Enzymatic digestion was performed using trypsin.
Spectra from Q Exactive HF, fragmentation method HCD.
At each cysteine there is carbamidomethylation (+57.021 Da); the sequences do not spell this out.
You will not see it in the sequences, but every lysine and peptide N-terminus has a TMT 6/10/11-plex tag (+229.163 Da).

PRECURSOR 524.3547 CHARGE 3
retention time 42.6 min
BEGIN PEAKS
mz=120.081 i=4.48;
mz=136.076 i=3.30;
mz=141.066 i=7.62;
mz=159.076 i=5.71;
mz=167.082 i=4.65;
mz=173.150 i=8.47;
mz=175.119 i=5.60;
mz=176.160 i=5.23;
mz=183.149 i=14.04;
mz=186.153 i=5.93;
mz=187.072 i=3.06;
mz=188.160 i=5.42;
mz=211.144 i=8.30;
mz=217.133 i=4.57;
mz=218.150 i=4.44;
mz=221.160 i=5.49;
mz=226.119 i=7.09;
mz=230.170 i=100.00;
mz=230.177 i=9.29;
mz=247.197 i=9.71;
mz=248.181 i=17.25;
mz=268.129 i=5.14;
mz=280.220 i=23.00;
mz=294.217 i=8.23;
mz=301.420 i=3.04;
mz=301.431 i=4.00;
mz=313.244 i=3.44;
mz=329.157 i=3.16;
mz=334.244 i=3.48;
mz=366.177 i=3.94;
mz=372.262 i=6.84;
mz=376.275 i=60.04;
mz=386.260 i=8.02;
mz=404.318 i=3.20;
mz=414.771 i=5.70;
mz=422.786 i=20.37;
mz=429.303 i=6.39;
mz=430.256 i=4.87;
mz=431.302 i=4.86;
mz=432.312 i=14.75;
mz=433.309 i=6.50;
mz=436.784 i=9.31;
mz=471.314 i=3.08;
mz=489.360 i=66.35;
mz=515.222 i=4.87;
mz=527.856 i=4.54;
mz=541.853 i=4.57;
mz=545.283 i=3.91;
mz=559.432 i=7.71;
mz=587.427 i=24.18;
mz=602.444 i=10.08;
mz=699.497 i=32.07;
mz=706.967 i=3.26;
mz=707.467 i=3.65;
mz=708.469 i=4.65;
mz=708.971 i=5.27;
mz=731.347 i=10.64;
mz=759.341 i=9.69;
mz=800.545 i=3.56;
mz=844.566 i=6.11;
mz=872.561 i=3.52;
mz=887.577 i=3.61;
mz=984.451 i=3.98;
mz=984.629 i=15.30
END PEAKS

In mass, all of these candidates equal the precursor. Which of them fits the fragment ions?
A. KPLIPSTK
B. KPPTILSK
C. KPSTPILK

C, which is KPSTPILK. Matched b and y ions per candidate: 5 for A, 5 for B and 13 for C.

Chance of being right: 0.99
Labelled peaks: 230.170 whole tag; 294.217 b1++; 376.275 y1+; 386.260 b3++; 436.784 b4++; 489.360 y2+; 541.853 b6++; 559.432 a1+; 587.427 b1+; 602.444 y3+; 699.497 y4+; 800.545 y5+; 844.566 a4+; 872.561 b4+; 887.577 y6+; 984.629 y7+